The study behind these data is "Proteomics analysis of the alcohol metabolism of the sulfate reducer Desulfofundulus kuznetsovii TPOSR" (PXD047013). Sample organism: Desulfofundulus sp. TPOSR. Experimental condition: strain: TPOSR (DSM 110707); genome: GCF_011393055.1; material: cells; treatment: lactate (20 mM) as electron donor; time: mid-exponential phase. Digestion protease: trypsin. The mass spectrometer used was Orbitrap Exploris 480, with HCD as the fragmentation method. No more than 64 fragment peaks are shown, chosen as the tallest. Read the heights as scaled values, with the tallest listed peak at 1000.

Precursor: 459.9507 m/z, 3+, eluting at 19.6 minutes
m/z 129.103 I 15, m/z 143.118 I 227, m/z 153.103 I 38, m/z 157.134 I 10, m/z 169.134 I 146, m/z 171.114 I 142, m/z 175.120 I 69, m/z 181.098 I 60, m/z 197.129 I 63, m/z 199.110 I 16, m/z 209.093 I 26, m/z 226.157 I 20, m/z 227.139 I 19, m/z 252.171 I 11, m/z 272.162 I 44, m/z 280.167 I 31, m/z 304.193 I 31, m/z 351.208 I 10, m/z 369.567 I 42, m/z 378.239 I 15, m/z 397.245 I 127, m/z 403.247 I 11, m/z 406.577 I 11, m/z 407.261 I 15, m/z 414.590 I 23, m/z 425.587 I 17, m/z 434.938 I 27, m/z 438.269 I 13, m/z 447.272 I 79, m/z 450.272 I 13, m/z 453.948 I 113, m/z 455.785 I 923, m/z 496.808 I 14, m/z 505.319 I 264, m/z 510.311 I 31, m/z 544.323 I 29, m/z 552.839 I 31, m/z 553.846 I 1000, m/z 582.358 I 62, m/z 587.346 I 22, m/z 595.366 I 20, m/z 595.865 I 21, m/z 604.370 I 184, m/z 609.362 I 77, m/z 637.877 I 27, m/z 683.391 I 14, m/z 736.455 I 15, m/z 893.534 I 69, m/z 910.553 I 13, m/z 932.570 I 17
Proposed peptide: GLTPVPIRGQIAR
Chance of being right: 0.99
Chemical formula: C61H108N20O16
Monoisotopic mass: 1376.8252 Da
Mass error: +3.7 ppm
Bond coverage: 8 of 12
Precursor neutral mass: 1376.830 Da
Residues whose order the peaks leave open: G1-L2, I7-R8, G9-Q10, I11-A12
Peak annotations: 143.118 [a_2] | 153.103 [b_2-H2O] | 169.134 [int. PV-CO] | 171.114 [b_2] | 175.120 [y_1] | 181.098 [int. TP-H2O] | 197.129 [int. PV] | 199.110 [int. TP] | 272.162 [b_3] | 351.208 [b_4-H2O] | 369.567 [y_10^3+] | 403.247 [y_11^3+] | 407.261 [y_7^2+] | 447.272 [y_8-NH3^2+] | 450.272 [b_5-H2O] | 453.948 [p-H2O^3+] | 455.785 [y_8^2+] | 496.808 [y_9-NH3^2+] | 505.319 [y_9^2+] | 510.311 [b_10^2+] | 544.323 [y_5] | 553.846 [y_10^2+] | 595.366 [y_11-H2O^2+] | 595.865 [y_11-H2O^2+ M+1] | 604.370 [y_11^2+] | 683.391 [y_6-NH3] | 893.534 [y_8-NH3]